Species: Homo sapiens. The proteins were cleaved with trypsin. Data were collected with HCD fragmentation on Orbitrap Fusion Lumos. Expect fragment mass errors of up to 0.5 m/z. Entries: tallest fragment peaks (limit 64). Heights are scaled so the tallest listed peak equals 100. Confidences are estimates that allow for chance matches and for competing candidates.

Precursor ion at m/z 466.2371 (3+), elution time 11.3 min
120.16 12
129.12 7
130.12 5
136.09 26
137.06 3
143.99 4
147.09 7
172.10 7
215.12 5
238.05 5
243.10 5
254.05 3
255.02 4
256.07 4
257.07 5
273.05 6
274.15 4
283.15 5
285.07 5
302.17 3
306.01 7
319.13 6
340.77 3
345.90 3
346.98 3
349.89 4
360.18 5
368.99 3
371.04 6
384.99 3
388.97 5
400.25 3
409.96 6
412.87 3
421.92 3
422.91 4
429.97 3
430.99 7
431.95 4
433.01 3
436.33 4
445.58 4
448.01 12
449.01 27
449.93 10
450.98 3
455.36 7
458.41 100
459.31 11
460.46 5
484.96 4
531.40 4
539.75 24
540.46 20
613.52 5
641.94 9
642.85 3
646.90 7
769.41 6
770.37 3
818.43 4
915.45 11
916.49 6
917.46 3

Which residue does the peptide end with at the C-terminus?
That is lysine (K).

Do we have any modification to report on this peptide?
No modification to report.

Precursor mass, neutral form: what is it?
1395.689 Da. Working: subtract the proton mass 1.00728 from the m/z, then multiply by 3.

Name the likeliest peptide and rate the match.
1. NGFYPATRGNTAK (99%)

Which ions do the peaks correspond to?
Imm-F 120.16; y1-H2O 129.12; Imm-Y 136.09; y1 147.09; b2 172.10; y9++ 458.41; b10++ or y10++ 539.75; y12++ 641.94; y8 818.43; y9 915.45; y9 M+1 916.49